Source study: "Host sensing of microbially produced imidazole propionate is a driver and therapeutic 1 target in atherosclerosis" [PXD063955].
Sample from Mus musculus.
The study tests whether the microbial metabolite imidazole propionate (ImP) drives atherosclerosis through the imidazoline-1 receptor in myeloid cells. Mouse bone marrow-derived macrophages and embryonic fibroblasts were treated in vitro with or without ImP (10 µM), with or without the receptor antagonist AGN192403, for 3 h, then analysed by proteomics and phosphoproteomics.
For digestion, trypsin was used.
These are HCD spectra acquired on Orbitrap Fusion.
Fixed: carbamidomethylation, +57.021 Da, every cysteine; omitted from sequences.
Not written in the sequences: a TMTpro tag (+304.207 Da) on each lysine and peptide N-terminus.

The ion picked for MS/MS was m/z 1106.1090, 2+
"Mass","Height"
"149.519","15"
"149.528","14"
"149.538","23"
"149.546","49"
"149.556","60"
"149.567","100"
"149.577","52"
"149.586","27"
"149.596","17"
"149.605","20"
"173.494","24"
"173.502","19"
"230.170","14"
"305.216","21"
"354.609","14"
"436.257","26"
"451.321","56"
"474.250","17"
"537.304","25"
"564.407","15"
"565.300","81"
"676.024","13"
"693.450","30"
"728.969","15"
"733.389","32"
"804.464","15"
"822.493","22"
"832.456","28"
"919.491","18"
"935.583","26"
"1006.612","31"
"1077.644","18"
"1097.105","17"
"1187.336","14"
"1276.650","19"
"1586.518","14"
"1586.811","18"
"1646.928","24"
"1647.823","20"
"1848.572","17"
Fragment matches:
451.321  y1
564.407  y2
693.450  y3
822.493  y4
935.583  y5
1006.612  y6
1077.644  y7
1646.928  y13
436.257  b1
565.300  b2
733.389  b4
832.456  b5
919.491  b6
1276.650  b10
1647.823  b13
537.304  a2
804.464  a5
1097.105  prec-H2O++
305.216  cleaved tag
Best candidate: MEPAVSSQAAIEELK
Probability correct: 99%
Modifications: only the fixed ones; Molecular formula: C84[13C]14H165N19[15N]4O31S; Calculated mass: 2210.2114 Da; Bond coverage: 12 of 14; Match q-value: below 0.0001; Species: Mus musculus; Stretches of unproven order: P3-A4, S7-Q8